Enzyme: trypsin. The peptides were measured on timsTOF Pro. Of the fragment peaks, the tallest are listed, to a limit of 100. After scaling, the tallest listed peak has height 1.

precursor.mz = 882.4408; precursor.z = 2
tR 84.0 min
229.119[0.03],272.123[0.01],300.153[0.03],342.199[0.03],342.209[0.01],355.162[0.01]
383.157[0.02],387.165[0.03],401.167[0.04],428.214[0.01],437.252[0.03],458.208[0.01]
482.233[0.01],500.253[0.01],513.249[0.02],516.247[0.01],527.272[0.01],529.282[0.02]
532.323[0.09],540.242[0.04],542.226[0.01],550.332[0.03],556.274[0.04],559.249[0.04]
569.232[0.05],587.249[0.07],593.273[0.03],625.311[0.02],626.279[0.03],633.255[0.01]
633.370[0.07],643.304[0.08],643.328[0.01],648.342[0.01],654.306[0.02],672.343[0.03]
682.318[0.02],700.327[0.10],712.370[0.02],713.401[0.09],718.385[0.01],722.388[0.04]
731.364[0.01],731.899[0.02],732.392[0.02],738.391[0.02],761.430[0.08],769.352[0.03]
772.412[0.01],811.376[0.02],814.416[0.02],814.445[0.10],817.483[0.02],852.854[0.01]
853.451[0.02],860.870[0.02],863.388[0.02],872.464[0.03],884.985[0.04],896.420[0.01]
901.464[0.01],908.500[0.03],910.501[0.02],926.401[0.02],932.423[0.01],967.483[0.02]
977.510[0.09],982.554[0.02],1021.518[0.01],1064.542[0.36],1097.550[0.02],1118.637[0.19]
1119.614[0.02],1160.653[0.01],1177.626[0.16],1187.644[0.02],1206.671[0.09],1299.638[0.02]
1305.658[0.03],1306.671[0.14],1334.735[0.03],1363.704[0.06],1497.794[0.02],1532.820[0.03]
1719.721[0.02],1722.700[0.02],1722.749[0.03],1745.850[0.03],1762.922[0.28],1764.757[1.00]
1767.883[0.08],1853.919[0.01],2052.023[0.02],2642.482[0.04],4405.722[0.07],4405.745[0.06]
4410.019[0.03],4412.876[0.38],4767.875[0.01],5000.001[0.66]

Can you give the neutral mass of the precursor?
(m/z − 1.00728) × 2 = 1762.867 Da.

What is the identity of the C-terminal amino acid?
Arginine, written R.

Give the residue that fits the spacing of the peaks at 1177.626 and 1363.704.
Gap of 186.078 observed, consistent with residue mass 186.079 for tryptophan (W).

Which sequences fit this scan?
1. EAAEWLSYTYLYVR - secure

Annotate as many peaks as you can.
- 272.123: b3
- 383.157: b4-H2O
- 387.165: int(AEW)
- 401.167: b4
- 437.252: y3
- 500.253: int(AEWL)
- 516.247: int(EWLS)
- 532.323: y4-H2O
- 550.332: y4
- 559.249: a5
- 569.232: b5-H2O
- 587.249: b5
- 682.318: b6-H2O
- 700.327: b6
- 713.401: y5
- 769.352: b7-H2O
- 814.445: y6
- 932.423: b8-H2O
- 977.510: y7
- 1064.542: y8
- 1177.626: y9
- 1363.704: y10

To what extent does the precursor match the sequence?
Calculation gives m/z 882.4356, hence an error of +5.9 ppm.

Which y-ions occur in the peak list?
y3, y4, y5, y6, y7, y8, y9 and y10.